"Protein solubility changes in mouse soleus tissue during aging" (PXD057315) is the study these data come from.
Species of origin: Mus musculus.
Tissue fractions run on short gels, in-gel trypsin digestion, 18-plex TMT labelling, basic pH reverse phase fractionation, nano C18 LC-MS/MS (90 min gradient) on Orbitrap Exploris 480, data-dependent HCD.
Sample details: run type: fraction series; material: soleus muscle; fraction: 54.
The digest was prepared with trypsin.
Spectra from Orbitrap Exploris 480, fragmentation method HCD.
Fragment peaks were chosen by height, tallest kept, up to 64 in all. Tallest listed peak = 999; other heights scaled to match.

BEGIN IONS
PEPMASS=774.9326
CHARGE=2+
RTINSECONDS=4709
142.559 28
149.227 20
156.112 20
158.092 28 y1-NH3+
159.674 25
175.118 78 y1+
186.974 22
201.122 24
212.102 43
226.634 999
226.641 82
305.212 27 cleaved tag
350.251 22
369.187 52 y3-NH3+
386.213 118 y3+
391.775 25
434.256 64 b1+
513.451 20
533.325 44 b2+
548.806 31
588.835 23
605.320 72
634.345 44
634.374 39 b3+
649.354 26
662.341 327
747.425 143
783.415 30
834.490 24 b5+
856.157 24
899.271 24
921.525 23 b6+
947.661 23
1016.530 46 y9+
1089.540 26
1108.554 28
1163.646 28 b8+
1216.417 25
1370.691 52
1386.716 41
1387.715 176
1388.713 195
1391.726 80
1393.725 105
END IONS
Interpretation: (+304.21)-EVTISSLEPNR
Reliability: fairly confident
Modified residues: a TMTpro tag on the N-terminus
Calculated mass: 1547.8480 Da
Precursor mass error: +1.7 ppm
Matched intensity: 17%
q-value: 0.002
Precursor neutral mass: 1547.851 Da